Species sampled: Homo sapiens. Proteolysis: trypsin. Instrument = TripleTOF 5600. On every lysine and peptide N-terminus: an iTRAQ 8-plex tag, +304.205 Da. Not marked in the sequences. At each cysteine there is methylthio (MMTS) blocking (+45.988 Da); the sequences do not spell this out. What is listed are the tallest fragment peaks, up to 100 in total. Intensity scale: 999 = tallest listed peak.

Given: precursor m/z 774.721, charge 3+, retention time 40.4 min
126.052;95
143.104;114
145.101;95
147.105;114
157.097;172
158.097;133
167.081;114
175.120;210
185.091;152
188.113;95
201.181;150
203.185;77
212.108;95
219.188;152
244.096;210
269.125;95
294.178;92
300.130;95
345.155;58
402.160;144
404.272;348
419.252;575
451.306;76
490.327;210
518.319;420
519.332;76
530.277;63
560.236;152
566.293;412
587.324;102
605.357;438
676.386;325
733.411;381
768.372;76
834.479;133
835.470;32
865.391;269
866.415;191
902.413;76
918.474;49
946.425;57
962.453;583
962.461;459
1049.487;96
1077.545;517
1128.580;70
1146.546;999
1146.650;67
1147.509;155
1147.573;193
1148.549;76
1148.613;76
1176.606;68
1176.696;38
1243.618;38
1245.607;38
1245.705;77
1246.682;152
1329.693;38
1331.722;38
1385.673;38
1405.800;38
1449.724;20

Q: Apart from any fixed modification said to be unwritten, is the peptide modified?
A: Negative.

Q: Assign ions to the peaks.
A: 157.097 (PS-CO internal), 167.081 (PS-H2O internal), 175.120 (y1), 185.091 (PS internal), 402.160 (GTQD internal), 419.252 (b1), 490.327 (a2), 518.319 (b2), 560.236 (PPSDY internal), 566.293 (y4), 605.357 (b3), 676.386 (b4), 733.411 (b5), 834.479 (b6), 865.391 (y7), 962.461 (y8), 1049.487 (y9), 1077.545 (b8), 1146.546 (y10), 1148.613 (a9), 1176.606 (b9), 1245.607 (y11)

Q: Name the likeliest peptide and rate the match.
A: NVSAGTQDVPSPPSDYVER, probability 99%

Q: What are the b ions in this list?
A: b1, b2, b3, b4, b5, b6, b8 and b9.

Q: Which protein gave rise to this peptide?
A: Occludin (OCLN, Q16625), residues 300 to 318.

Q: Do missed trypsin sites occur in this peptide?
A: There are none.

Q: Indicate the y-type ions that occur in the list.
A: y1, y4, y7, y8, y9, y10 and y11.